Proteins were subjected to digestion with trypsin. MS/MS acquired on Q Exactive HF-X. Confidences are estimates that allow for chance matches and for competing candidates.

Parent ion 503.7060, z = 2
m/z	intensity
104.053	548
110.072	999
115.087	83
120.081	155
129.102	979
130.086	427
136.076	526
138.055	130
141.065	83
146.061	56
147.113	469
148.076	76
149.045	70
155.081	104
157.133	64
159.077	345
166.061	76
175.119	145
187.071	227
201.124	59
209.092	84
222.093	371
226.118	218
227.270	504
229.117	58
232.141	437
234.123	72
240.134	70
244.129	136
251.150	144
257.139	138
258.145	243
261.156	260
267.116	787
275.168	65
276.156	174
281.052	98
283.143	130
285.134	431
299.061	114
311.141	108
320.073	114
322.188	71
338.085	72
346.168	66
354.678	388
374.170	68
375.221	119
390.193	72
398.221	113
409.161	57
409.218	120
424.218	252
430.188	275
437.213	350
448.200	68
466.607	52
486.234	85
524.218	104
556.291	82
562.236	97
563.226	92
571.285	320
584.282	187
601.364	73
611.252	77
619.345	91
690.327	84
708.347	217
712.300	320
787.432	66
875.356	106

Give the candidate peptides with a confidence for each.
{"MYTSC[+45.9877]VEK": "99%"}

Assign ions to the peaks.
- 104.05: imm. M
- 129.10: y1-H2O
- 130.09: y1-NH3
- 136.08: imm. Y
- 147.11: y1
- 258.15: y2-H2O
- 267.12: a2
- 276.16: y2
- 320.07: int TSC[+45.9877]-H2O
- 338.09: int TSC[+45.9877]
- 375.22: y3
- 524.22: y4
- 611.25: y5
- 712.30: y6
- 875.36: y7

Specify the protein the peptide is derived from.
Ubiquinol-cytochrome c reductase complex assembly factor 1 (UQCC1, Q9NVA1), residues 120 to 127.

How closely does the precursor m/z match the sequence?
The m/z should be 503.7058 in theory, so the error is +0.5 ppm.

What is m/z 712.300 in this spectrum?
Ion y6 is the peak at m/z 712.300: the last 6 residues (TSCVEK), charge 1+.

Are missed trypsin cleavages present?
Zero missed sites.